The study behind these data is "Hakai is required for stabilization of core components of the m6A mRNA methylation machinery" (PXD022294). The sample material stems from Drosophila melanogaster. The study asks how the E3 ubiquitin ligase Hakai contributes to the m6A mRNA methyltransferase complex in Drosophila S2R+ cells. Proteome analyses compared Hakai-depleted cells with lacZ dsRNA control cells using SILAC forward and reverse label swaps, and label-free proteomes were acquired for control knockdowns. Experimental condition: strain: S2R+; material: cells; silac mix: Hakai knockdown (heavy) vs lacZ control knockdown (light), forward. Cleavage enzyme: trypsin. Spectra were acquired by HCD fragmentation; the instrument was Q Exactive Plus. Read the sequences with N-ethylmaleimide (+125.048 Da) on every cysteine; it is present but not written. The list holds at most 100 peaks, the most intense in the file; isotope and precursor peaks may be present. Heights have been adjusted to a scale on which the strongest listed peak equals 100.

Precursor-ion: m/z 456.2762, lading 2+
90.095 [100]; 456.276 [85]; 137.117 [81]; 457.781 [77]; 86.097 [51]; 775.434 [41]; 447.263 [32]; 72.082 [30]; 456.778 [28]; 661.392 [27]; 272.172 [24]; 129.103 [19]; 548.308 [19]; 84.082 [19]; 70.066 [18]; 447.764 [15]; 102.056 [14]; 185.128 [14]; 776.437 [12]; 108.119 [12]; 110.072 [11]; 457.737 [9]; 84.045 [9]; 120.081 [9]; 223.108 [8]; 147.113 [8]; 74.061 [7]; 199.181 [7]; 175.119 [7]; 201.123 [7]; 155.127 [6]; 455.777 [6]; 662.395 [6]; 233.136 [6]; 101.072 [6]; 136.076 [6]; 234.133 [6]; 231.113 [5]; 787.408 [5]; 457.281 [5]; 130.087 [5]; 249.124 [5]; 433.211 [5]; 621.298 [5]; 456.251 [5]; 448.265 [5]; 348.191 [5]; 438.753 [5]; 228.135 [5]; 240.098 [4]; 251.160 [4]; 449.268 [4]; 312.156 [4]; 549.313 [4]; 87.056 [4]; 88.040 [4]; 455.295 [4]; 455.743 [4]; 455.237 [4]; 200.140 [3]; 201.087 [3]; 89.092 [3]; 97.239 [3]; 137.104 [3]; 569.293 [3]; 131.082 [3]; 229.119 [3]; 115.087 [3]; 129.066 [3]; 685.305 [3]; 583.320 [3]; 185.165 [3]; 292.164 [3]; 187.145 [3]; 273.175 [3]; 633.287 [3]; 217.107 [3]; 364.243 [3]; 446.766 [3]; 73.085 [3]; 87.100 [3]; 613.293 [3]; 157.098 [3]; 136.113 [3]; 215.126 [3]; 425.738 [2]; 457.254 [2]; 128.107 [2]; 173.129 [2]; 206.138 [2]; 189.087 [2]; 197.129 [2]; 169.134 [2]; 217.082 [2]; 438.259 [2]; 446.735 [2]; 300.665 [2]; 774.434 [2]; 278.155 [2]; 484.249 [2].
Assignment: K[Label:13C(6)15N(2)]NLTVYR[Label:13C(6)15N(4)]
Conf.: almost certain, 99%
Also possible: none close
Modifications: a heavy SILAC label on K1 and a heavy SILAC label on R7 | Monoisotopic mass: 910.5355 Da | Share of listed intensity explained: 38% | Bonds covered: 6 of 6 | Precursor neutral mass: 910.538 Da | Order taken from the database: none
Peak annotations: 185.128 y1, 348.191 y2, 447.263 y3, 548.308 y4, 661.392 y5, 775.434 y6, 251.160 b2, 364.243 b3, 234.133 b2-17, 456.276 p^2, 72.082 immonium V, 74.061 immonium T, 86.097 immonium L/I, 87.056 immonium N, 136.076 immonium Y, 73.085 immonium V+i, 87.100 immonium L/I+i, 448.265 y3+i, 456.778 p^2+i, 457.281 p^2+2i, 549.313 y4+i, 662.395 y5+i, 776.437 y6+i